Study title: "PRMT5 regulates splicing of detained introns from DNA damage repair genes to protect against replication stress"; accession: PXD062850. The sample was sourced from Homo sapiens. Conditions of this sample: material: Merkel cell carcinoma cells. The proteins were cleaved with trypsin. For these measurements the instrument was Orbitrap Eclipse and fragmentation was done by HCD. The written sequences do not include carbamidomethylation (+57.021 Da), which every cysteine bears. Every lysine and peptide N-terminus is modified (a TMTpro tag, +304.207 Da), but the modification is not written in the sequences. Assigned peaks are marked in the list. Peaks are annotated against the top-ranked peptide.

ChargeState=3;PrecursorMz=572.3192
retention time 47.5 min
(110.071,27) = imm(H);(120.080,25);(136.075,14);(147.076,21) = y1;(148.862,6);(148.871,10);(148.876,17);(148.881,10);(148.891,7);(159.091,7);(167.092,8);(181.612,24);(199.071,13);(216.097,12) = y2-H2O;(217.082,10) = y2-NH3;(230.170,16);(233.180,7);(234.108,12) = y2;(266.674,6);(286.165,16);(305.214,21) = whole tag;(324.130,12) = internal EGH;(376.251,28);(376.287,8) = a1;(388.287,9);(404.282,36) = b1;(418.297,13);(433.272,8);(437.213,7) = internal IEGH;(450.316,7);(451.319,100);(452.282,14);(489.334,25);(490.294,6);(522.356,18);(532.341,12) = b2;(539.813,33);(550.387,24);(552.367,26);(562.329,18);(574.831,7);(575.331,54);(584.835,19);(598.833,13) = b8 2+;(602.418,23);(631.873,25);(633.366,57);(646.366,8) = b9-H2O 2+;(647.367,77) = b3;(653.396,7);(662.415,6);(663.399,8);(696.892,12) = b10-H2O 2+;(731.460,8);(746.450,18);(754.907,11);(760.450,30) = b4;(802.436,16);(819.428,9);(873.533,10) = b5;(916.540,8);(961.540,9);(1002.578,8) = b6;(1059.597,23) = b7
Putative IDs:
  VQDLIEGHLTASQ (90%)
Elemental formula: C68[13C]7H124N18[15N]2O25
Monoisotopic mass: 1713.9222 Da
Precursor mass error: +7.9 ppm
Intensity explained: 31%
Observed mass: 1713.936 Da
Residues whose order the peaks leave open: L9-A11